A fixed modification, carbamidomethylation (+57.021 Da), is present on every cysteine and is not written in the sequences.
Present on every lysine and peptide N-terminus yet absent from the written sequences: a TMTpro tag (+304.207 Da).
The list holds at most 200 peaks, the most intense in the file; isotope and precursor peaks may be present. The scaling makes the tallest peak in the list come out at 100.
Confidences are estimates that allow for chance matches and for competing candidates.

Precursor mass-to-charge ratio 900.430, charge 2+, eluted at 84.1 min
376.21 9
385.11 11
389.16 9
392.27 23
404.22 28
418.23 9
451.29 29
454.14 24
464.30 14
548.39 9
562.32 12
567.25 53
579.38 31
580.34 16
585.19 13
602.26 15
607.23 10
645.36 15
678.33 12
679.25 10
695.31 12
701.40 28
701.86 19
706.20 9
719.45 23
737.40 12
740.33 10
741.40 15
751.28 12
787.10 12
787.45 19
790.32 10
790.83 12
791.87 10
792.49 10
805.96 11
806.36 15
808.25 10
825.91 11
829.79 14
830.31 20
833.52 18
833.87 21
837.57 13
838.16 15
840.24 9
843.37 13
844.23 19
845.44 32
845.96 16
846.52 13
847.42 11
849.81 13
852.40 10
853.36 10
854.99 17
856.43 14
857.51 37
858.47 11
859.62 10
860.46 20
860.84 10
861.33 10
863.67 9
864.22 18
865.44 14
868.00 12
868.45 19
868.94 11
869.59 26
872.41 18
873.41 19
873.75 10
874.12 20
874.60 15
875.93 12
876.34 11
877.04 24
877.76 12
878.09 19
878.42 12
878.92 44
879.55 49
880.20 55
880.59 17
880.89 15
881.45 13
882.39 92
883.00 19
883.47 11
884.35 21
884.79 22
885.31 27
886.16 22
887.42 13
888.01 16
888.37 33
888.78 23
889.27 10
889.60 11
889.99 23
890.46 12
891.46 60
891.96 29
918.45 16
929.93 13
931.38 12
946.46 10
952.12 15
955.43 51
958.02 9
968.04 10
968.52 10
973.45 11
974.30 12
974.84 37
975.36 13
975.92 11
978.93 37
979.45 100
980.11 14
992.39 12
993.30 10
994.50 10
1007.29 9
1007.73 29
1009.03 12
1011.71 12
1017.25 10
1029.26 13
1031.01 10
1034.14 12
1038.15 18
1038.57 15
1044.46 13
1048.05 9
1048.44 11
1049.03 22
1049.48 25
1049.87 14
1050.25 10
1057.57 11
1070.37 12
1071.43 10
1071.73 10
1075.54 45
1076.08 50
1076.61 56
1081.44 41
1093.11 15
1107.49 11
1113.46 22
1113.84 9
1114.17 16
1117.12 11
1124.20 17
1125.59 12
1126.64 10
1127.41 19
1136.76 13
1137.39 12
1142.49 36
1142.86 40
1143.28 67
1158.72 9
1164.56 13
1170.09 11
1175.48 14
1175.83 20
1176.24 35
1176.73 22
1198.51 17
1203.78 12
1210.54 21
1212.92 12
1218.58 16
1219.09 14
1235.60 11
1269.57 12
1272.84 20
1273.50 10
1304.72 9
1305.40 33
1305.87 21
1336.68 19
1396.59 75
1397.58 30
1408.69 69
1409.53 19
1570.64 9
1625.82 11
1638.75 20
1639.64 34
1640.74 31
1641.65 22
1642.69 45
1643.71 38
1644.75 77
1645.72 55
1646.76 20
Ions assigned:
464.30,y(3)
751.28,y(5)
882.39,y(6)
1081.44,y(8)
1210.54,y(9)
1396.59,y(10)
404.22,b(1)
719.45,b(3)
790.32,b(4)
918.45,b(5)
1049.48,b(6)
1235.60,b(7)
1336.68,b(8)
1625.82,b(10)
701.40,b(3)-18
562.32,a(2)
376.21,a(1) or y(5)^2+
891.46,precursor-18^2+
1397.58,y(10) M+1
Peptide candidates:
* VWEAQMWTCER (confidence 0.90)
PTMs: only the fixed ones
Calculated mass: 1798.8456 Da
Intensity explained: 13%
Cleavages seen: 9 of 10
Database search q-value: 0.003
Organism: Homo sapiens
Precursor neutral mass: 1798.845 Da

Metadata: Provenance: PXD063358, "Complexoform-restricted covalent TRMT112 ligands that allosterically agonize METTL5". The sample material stems from Homo sapiens. Recorded for this sample: strain: Ramos; material: cells; extract: streptavidin enrichment of probe-labelled proteins (protein-directed ABPP); method: TMT multiplex, MS3, Orbitrap; multiplexed conditions: DMSO or competitors FWG-1A, FWG-1B, FWG-2A, FWG-2B (50 µM, 3 h) followed by alkyne probes FWG-3A, FWG-3B, FWG-4A, FWG-4B (10 µM, 1 h); fraction: 08. The peptides result from digestion with trypsin. Frag. method: CID. Fragment m/z values are accurate only to about 0.5.